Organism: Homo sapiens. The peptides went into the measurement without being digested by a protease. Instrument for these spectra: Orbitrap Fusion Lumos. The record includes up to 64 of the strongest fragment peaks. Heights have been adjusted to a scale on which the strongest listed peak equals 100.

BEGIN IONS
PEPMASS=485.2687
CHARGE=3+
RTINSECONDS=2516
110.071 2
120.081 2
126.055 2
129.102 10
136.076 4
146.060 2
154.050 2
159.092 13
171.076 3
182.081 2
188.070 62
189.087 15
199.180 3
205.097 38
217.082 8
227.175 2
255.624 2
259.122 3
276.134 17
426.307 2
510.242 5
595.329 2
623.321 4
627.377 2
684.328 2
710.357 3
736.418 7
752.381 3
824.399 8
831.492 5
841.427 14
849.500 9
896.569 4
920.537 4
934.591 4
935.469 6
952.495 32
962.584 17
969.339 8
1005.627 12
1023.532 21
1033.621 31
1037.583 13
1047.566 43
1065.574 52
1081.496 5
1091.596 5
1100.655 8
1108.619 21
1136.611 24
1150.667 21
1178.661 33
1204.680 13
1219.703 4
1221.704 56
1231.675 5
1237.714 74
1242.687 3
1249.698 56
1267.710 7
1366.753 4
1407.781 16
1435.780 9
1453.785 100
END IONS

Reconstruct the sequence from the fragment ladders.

With a charge of 3+, the precursor at m/z 485.2687 amounts to 1452.784 Da as a neutral molecule.

y-ion ladder, read starting at the C-terminus, from H2O plus a proton (19.018):
y1 205.097: +186.079 = W
y2 276.134: +71.037 = A
y ion 1100.655: +824.521 = an unread stretch
y ion 1237.714: +137.059 = H
y ion 1366.753: +129.039 = E
Taking the last y ion from MH+ leaves 87.04 = S

From a start of one proton (1.007), the b ions read from the N-terminal end:
b2 217.082: +216.075 = a mass that would fit C + L/I, or D + T, or E + S
b4 510.242: +293.160 = a mass that would fit H + R
b5 623.321: +113.079 = L/I
b6 710.357: +87.036 = S
b7 824.399: +114.042 = N
b8 952.495: +128.096 = K
b9 1065.574: +113.079 = L/I
b10 1178.661: +113.087 = L/I
b11 1249.698: +71.037 = A
Last b ion to MH+ minus water: 186.08 = W

The complement of y 1100.655 lies 156.10 from b 510.242: R

Sequence matched: SEHRLSNKLLAW (theoretical mass 1452.784 Da). Note that the steps do not separate L from I.

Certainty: secure
Explained peaks: p (1453.785) | y10 (1237.714) | b11 (1249.698) | a11 (1221.704) | b9 (1065.574) | b9-H2O (1047.566) | y1 (205.097) | b10 (1178.661) | b8 (952.495) | a10 (1150.667) | y2 (276.134) | a2 (189.087) | a9 (1037.583) | immonium W (159.092) | b7 (824.399) | y9 (1100.655) | b2 (217.082) | b8-NH3 (935.469) | b4 (510.242) | y11 (1366.753) | y10-H2O (1219.703) | b5 (623.321) | b6 (710.357) | internal LL-CO (199.180) | b4++ (255.624) | immonium H (110.071) | internal KLLA (426.307) | a5 (595.329) | internal LL (227.175)